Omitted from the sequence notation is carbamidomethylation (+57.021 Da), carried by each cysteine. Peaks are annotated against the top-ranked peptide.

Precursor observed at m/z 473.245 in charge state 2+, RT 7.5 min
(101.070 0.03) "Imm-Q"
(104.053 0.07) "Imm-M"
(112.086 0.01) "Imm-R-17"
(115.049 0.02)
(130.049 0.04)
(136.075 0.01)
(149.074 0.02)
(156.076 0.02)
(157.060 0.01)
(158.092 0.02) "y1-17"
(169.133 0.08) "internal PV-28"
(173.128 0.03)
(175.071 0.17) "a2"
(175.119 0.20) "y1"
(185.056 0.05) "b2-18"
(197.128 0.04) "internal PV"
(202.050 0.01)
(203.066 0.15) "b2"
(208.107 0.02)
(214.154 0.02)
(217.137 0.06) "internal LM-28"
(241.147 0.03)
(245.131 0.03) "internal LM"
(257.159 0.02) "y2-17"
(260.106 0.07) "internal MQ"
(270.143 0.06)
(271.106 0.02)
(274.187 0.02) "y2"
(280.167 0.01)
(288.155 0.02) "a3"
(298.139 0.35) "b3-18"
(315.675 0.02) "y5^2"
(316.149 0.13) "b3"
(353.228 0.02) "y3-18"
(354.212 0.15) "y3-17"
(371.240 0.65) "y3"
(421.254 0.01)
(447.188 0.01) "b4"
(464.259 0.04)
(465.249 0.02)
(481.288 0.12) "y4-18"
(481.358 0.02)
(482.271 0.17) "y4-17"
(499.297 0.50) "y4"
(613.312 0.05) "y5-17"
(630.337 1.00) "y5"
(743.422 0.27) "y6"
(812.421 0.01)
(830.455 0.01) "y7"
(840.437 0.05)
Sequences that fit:
1. DSLMQPVR, probability 0.99
Monoisotopic mass: 944.4750 Da
Backbone bonds with an ion: 7 of 7
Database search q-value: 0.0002
Measured neutral mass: 944.475 Da
Order not shown by the fragments: none

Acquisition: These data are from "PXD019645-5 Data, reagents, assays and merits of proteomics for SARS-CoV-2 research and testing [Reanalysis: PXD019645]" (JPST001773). The protease here was trypsin. Recorded on Orbitrap Fusion Lumos.